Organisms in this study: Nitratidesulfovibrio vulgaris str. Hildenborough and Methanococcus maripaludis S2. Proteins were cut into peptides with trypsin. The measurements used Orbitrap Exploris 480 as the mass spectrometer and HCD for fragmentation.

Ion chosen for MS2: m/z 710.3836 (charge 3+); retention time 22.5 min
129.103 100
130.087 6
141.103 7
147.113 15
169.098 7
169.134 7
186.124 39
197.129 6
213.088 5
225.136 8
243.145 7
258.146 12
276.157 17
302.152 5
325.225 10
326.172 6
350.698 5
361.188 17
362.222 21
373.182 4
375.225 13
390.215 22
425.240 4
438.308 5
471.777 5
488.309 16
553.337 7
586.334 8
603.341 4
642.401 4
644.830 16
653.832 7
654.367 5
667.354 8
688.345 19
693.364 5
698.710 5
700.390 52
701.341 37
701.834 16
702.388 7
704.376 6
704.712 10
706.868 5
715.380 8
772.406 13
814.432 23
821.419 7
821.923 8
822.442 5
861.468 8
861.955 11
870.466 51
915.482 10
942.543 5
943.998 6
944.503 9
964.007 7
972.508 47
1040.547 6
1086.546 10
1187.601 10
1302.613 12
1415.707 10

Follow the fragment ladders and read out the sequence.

The neutral mass is 2128.129 Da for the 3+ precursor at m/z 710.3836.

Start at 19.018 (water plus a proton) and follow the y series from the C-terminus:
y1 147.113: +128.095 = K
y2 276.157: +129.044 = E
y3 375.225: +99.068 = V
y4 488.309: +113.084 = L/I
y5 603.341: +115.032 = D
y6 700.390: +97.049 = P
y7 814.432: +114.042 = N
y8 915.482: +101.050 = T
y9 972.508: +57.026 = G
y10 1086.546: +114.038 = N
y11 1187.601: +101.055 = T
y12 1302.613: +115.012 = D
y13 1415.707: +113.094 = L/I
Last y ion to whole peptide (MH+): 713.43 = residues not identified by this step

b-ion series, N-terminus onward, starting at 1.007 (a proton):
b2 186.124: +185.117 = possibly G + K
b3 243.145: +57.021 = G
b4 390.215: +147.070 = F
b6 586.334: +196.119 = possibly P + V
b? 942.543: +356.209 = residues not identified by this step

Between the cleavages of b 586.334 and y 1415.707, by the precursor mass: 128.10 = K

Sequence with mass gaps: [gap 185.117]GF[gap 196.119]KLDTNGTNPDLVEK. I and L are not distinguished.

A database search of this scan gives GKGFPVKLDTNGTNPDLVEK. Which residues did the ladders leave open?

GK accounts for the 185.117 gap (calc. 185.116).
PV accounts for the 196.119 gap (calc. 196.121).
Calculated mass 2128.116 Da; observed 2128.129 Da.

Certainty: high
Annotation:
  129.10 y1-H2O
  130.09 y1-NH3
  147.11 y1
  169.10 b2-NH3
  169.13 int(PV-CO)
  186.12 b2
  197.13 int(PV)
  213.09 int(PD)
  225.14 b3-H2O
  243.15 b3
  258.15 y2-H2O
  276.16 y2
  302.15 int(GFP)
  325.23 int(PVK)
  326.17 int(PDL)
  350.70 y6 2+
  362.22 a4
  375.23 y3
  390.22 b4
  425.24 int(PDLV)
  438.31 int(PVKL)
  471.78 b9 2+
  488.31 y4
  553.34 int(PVKLD)
  586.33 b6
  603.34 y5
  700.39 y6
  704.38 prec-H2O 3+
  704.71 prec-NH3 3+
  706.87 b14-NH3 2+
  715.38 b14 2+
  772.41 y14 2+
  814.43 y7
  821.42 b16 2+
  821.92 b16 2+ M+1
  861.47 y16-H2O 2+
  861.96 y16-NH3 2+
  870.47 y16 2+
  915.48 y8
  942.54 b9
  944.00 y17 2+
  944.50 y17 2+ M+1
  964.01 y18-NH3 2+
  972.51 y9
  1086.55 y10
  1187.60 y11
  1302.61 y12
  1415.71 y13